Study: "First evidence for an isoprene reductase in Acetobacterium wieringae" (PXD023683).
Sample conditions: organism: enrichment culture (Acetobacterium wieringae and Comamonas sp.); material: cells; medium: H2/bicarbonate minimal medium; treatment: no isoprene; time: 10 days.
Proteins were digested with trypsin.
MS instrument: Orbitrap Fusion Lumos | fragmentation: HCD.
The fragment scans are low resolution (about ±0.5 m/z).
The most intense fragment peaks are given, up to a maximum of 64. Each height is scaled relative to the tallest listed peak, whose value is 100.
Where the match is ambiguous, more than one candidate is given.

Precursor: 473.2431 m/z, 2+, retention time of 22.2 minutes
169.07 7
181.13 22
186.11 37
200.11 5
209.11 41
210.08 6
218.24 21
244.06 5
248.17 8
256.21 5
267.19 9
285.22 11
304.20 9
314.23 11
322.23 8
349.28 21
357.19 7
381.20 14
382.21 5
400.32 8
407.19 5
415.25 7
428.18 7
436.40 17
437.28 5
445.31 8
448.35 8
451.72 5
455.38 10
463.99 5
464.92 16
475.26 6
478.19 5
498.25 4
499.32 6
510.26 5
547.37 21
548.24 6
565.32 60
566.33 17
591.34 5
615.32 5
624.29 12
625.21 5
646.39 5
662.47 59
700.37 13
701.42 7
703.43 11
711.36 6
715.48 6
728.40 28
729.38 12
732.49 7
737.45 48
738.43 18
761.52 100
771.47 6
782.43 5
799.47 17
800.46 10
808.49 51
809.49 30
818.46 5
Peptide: HALNEYAK
Estimated probability: 99%
Competing matches: n/a
Modifications: none | Monoisotopic mass: 944.4716 Da | Matched intensity: 53% | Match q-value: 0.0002
What each peak is: 218.24 y2+ +AK, 381.20 y3+ +Y, 510.26 y4+ +E, 624.29 y5+ +N, 737.45 y6+ +L, 808.49 y7+ +A, 209.11 b2+ +HA, 322.23 b3+ +L, 436.40 b4+ +N, 565.32 b5+ +E, 728.40 b6+ +Y, 799.47 b7+ +A, 200.11 y2-H2O+, 304.20 b3-H2O+, 547.37 b5-H2O+, 711.36 b6-NH3+, 782.43 b7-NH3+, 181.13 a2+, 700.37 a6+, 771.47 a7+, 382.21 y3+ isotope, 437.28 b4+ isotope, 566.33 b5+ isotope, 625.21 y5+ isotope, 729.38 b6+ isotope, 738.43 y6+ isotope, 800.46 b7+ isotope, 809.49 y7+ isotope